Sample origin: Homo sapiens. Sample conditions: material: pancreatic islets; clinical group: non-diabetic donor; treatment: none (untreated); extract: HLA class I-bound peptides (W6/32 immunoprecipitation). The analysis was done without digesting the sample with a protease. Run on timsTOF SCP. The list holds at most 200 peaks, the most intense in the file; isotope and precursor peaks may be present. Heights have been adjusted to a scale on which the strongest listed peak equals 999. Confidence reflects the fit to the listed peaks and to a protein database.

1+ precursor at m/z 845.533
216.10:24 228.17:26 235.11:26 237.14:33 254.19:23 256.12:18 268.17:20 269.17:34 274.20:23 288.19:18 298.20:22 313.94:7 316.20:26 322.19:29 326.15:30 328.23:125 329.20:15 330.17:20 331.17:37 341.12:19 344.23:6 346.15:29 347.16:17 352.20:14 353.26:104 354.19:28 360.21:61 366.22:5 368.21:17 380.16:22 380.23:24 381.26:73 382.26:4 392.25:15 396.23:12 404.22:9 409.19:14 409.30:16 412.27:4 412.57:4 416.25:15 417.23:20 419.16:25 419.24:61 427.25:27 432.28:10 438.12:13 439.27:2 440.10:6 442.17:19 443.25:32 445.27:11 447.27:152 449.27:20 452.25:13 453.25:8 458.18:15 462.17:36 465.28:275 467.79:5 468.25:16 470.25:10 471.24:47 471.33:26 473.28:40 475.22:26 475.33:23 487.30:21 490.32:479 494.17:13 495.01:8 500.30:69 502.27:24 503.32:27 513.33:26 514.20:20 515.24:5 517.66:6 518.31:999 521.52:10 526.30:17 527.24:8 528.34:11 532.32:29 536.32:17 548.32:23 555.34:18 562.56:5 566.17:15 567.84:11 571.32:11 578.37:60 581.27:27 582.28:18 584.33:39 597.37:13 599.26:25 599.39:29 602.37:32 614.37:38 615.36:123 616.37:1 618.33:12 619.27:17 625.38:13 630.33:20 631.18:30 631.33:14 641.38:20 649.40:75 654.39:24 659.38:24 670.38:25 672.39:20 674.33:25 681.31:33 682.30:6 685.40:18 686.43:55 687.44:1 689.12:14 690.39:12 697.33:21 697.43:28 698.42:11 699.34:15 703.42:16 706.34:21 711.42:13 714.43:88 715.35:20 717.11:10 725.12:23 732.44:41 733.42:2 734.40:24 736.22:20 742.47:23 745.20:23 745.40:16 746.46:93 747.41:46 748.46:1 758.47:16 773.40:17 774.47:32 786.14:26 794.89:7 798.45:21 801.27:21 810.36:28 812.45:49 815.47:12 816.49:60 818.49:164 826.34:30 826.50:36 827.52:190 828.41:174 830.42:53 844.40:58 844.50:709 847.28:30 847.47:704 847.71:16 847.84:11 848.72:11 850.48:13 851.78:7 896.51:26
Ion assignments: [(328.23, "y3"), (465.28, "y4"), (578.37, "y5"), (649.40, "y6"), (746.46, "y7"), (268.17, "b3"), (381.26, "b4"), (518.31, "b5"), (615.36, "b6"), (714.43, "b7"), (447.27, "y4-H2O"), (500.30, "b5-H2O"), (353.26, "a4"), (490.32, "a5"), (686.43, "a7"), (827.52, "prec-H2O"), (322.19, "internal AIH"), (419.24, "internal PAIH"), (382.26, "b4 M+1"), (616.37, "b6 M+1"), (687.44, "a7 M+1")]
Best match: VPAIHPVL - near certain, 99%
Intensity explained: 39%; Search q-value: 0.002; Order taken from the database: none